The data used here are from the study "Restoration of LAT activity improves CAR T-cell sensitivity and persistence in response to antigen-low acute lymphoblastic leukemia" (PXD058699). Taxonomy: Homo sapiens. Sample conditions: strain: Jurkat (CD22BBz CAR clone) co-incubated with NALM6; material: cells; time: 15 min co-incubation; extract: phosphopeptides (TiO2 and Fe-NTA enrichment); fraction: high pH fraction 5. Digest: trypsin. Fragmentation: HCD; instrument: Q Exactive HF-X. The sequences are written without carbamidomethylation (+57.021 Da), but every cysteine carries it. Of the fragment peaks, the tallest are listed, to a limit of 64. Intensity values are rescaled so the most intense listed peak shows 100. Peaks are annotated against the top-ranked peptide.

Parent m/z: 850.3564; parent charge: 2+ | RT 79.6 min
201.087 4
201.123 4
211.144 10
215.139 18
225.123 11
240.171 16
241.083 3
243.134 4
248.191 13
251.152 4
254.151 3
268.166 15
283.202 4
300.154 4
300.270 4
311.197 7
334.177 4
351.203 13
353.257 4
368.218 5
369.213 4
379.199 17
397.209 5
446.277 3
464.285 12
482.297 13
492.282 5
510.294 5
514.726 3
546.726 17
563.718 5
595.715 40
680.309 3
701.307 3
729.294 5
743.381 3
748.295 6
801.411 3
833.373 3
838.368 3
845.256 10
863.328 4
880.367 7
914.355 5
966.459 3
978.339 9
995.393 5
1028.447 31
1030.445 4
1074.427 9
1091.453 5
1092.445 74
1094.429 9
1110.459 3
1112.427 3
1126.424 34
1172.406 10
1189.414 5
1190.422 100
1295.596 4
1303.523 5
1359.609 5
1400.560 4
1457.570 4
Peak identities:
248.19  y2
748.30  y6
978.34  y8
1190.42  y10
595.72  y10++
1400.56  y12
1457.57  y13
729.29  y13++
243.13  b2
300.15  b3
397.21  b4
510.29  b5
880.37  y8-H3PO4
995.39  y9-H3PO4
1092.45  y10-H3PO4
1126.42  y10-CH4SO
1172.41  y10-H2O
546.73  y10-H3PO4++
563.72  y10-CH4SO++
1359.61  y13-H3PO4
680.31  y13-H3PO4++
225.12  b2-H2O
379.20  b4-H2O
492.28  b5-H2O
215.14  a2
369.21  a4
482.30  a5
211.14  internal PL
268.17  internal LGP
Possible sequences:
1) ELGPLPDDDDM[+15.9949]AS[+79.9663]PK[+4.0251]	99%
Monoisotopic mass: 1698.6998 Da
Protein match: Protein polybromo-1 (PBRM1, Q86U86)
Precursor neutral mass: 1698.698 Da
Order not fixed by the main ion series: E1-L2, P6-D7, D10-S13, P14-K15